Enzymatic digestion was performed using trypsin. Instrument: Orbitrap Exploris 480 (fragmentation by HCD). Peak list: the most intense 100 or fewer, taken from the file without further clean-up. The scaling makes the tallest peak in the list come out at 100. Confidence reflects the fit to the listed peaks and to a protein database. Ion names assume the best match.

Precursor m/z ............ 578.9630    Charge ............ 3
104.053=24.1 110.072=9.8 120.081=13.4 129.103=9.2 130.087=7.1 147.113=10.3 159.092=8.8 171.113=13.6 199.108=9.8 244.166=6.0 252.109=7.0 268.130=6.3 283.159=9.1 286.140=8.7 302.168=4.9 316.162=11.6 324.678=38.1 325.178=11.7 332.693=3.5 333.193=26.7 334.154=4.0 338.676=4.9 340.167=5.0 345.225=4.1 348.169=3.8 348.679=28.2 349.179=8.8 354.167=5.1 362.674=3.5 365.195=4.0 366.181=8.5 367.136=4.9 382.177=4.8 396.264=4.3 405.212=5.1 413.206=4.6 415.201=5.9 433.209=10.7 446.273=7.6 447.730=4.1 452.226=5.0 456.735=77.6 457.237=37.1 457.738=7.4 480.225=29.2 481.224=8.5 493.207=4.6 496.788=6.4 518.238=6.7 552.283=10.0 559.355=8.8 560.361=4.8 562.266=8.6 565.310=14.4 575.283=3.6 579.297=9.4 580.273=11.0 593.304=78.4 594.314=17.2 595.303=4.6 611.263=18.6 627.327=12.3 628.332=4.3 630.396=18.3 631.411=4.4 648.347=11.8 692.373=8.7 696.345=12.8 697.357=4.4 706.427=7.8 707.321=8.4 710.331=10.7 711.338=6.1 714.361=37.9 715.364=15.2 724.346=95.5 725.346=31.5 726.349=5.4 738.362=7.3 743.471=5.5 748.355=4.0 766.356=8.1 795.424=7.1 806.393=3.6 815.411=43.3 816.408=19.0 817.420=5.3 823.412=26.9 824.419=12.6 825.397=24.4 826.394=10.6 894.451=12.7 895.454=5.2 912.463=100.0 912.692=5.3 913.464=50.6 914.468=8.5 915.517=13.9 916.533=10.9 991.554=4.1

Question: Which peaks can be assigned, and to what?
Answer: imm M = 104.053, imm H = 110.072, imm F = 120.081, y1-H2O = 129.103, y1-NH3 = 130.087, y1 = 147.113, imm W = 159.092, int PT-CO = 171.113, int PT = 199.108, int HN = 252.109, int PTS-H2O = 268.130, int PTS = 286.140, y2 = 333.193, int FW = 334.154, b3-H2O = 348.169, y5-H2O^2+ = 348.679, y5-H2O^2+ isotope = 349.179, b6-NH3^2+ = 354.167, b6^2+ = 362.674, int HNL = 365.195, b3 = 366.181, int DHN = 367.136, int SFF = 382.177, int PTSF = 433.209, y7-H2O^2+ = 447.730, b8-NH3^2+ = 452.226, y7^2+ = 456.735, y11^3+ = 457.237, b4 = 480.225, int FFW = 481.224, a5 = 565.310, b5 = 593.304, y4 = 627.327, y4 isotope = 628.332, y5-H2O = 696.345, b6-NH3 = 707.321, y5 = 714.361, y5 isotope = 715.364, b6 = 724.346, b6 isotope = 725.346, b6 2nd isotope = 726.349, int PTSFFW = 766.356, a7 = 795.424, b7-NH3 = 806.393, y6 = 815.411, y6 isotope = 816.408, b7 = 823.412, b7 isotope = 824.419, y7-H2O = 894.451, y7-H2O isotope = 895.454, y7 = 912.463, y7 isotope = 913.464, y7 2nd isotope = 914.468

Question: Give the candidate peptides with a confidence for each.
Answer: LDHNLMVPTSFFWK
Confidence in the match: secure, 99%
Other possibilities: none